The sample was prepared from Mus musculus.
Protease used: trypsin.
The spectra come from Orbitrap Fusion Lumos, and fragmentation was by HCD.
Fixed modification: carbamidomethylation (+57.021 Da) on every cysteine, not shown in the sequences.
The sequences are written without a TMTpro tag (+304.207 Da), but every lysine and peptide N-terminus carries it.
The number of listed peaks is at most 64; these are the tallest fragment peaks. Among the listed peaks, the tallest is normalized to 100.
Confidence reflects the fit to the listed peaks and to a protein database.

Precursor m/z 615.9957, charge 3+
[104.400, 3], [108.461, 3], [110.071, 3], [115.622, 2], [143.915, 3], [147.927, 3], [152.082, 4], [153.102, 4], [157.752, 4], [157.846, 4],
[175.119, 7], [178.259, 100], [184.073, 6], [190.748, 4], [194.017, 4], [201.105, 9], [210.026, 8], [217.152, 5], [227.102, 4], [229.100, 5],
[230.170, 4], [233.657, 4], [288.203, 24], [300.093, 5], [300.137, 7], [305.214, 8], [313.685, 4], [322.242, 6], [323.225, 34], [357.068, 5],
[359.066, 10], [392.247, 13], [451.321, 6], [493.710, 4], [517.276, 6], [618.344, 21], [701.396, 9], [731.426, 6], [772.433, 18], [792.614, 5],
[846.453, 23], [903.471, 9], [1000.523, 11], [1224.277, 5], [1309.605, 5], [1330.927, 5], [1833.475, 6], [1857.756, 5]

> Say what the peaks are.
175.119 → y1+ +R
288.203 → y2+ +I
517.276 → y4+ +ND
701.396 → y6+ +AL
772.433 → y7+ +A
903.471 → y8+ +M
1000.523 → y9+ +P
392.247 → b1+ +S
618.344 → b3+ +PE
731.426 → b4+ +L
846.453 → b5+ +D
300.137 → int. PMA
305.214 → tag ion

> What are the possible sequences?
#1 SPELDPMAALNDIR	0.99

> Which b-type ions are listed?
b1, b3, b4 and b5.

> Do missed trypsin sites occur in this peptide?
No missed cleavages.

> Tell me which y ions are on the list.
y1, y2, y4, y6, y7, y8 and y9.

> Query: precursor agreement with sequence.
The calculated m/z equals 615.9948; accordingly, the error equals +1.4 ppm.